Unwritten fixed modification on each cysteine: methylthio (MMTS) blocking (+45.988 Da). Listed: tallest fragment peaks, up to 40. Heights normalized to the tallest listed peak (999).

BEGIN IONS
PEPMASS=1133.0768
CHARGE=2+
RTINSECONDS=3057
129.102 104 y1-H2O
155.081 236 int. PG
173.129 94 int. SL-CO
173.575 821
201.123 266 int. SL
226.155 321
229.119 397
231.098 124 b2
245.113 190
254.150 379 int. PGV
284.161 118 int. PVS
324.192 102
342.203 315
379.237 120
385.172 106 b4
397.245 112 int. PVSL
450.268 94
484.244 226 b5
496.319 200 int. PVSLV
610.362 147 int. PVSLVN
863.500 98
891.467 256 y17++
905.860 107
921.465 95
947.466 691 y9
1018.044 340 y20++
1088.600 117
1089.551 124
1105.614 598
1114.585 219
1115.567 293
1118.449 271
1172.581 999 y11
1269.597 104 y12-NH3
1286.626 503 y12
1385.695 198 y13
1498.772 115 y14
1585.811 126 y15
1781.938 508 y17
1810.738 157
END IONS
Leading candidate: TEPGVPVSLVNPQPSSGHFSTK (fairly confident)
Molecular formula: C100H157N27O33
Monoisotopic mass: 2264.1437 Da
Mass error: -2.1 ppm
Share of listed intensity explained: 57%
Precursor neutral mass: 2264.139 Da
Residues whose order the peaks leave open: T1-E2, P3-G4, P6-V7, P12-Q13, P14-K22

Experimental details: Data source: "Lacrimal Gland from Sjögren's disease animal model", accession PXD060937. Sample species: Mus musculus. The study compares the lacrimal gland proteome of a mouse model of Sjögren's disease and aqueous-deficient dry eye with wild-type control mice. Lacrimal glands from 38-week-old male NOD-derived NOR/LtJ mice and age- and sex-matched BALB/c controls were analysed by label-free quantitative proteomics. The sample: material: lacrimal gland; strain: BALB/c; health: healthy control; time: 38 weeks of age; extract: urea lysate, S-Trap tryptic digest. The peptides result from digestion with trypsin. Note that the data were acquired on Orbitrap Fusion ETD with HCD fragmentation.